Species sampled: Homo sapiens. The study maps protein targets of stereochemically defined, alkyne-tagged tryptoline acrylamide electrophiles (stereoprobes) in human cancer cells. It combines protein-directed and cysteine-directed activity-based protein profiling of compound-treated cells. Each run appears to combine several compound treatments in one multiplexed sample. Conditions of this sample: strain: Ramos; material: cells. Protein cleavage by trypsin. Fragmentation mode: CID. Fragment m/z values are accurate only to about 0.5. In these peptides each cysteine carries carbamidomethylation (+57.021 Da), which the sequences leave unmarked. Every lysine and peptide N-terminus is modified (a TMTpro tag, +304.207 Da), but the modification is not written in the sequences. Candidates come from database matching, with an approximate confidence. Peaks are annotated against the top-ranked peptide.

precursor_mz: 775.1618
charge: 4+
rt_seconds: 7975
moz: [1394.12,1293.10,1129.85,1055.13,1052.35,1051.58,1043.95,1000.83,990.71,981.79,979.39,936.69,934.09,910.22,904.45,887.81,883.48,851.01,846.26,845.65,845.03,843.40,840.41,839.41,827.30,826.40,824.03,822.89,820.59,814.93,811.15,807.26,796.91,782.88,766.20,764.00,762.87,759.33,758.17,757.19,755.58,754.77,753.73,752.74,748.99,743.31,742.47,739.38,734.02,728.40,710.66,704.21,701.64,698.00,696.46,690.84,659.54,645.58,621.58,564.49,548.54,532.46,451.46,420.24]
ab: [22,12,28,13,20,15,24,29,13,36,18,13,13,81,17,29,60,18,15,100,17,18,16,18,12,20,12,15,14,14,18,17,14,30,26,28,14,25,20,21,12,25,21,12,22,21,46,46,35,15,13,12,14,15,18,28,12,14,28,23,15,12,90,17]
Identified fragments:
m/z 451.46: y1
m/z 564.49: y2
m/z 621.58: y3
m/z 883.48: y5
m/z 981.79: b6
m/z 1051.58: b16^2
Shortlist:
1. EIEM(ox)ASEERPPAQALEIMMGLK: 55%
2. EIEMASEERPPAQALEIM(ox)MGLK: 35%
3. EIEMASEERPPAQALEIMM(ox)GLK: 5%
The fragments leave the site open.
Precursor neutral mass: 3096.618 Da